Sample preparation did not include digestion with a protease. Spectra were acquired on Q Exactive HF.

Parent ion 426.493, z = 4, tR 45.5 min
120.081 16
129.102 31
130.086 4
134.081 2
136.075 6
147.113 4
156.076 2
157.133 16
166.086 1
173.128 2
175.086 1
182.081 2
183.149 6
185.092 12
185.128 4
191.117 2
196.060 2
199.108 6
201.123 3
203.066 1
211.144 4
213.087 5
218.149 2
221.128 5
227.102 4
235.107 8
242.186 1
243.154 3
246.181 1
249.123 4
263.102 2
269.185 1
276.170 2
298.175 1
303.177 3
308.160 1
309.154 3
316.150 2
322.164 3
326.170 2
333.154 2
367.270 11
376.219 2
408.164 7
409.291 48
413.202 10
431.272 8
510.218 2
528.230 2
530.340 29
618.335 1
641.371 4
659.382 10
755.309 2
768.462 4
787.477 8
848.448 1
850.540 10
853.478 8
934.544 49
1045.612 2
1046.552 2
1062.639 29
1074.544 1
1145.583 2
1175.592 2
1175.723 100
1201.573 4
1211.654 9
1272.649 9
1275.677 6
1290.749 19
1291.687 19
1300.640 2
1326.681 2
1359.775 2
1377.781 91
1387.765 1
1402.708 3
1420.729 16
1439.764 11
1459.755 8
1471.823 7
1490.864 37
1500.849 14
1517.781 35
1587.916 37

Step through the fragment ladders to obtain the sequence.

The neutral mass of the precursor (m/z 426.493, 4+) is 1701.943 Da.

y ladder, read from the C-terminal end, beginning with water plus a proton (19.018):
y 303.177: +284.159 = possibly Q + R
y 431.272: +128.095 = K
y 530.340: +99.068 = V
y 659.382: +129.042 = E
y 787.477: +128.095 = K
y 934.544: +147.067 = F
y 1062.639: +128.095 = K
y 1175.723: +113.084 = L/I
y 1290.749: +115.026 = D
y 1377.781: +87.032 = S
y 1490.864: +113.083 = L/I
y 1587.916: +97.052 = P
The last y ion falls 115.03 short of MH+, which corresponds to D

The b ions, taken from the N-terminus, build up from a proton (1.007):
b2 213.087: +212.080 = possibly D + P
b3 326.170: +113.083 = L/I
b4 413.202: +87.032 = S
b5 528.230: +115.028 = D

From these steps alone: DPLSDLKFKEVK[284.159 Da]. Leu and Ile weigh the same, so both are written L.

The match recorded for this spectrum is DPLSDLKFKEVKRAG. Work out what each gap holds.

RAG accounts for the 284.159 gap (calc. 284.160).
Its calculated mass is 1701.941 Da, and the precursor gives 1701.943.

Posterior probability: 99%
Peak identities: y10 = 1175.72; y12 = 1377.78; y8 = 934.54; y13 = 1490.86; y14 = 1587.92; y9 = 1062.64; y5 = 530.34; y11 = 1290.75; immonium F = 120.08; a2 = 185.09; y6 = 659.38; b4 = 413.20; y7 = 787.48; y4 = 431.27; int. PL-CO = 183.15; b2 = 213.09; y6-H2O = 641.37; int. PL = 211.14; y3 = 303.18; int. LS = 201.12; b3 = 326.17; y9-NH3 = 1045.61; int. LS-CO = 173.13; int. KF = 276.17; y12-H2O = 1359.78; int. LSD = 316.15; b5-H2O = 510.22; b5 = 528.23; int. LK = 242.19; int. SD = 203.07; b3-H2O = 308.16; a3 = 298.18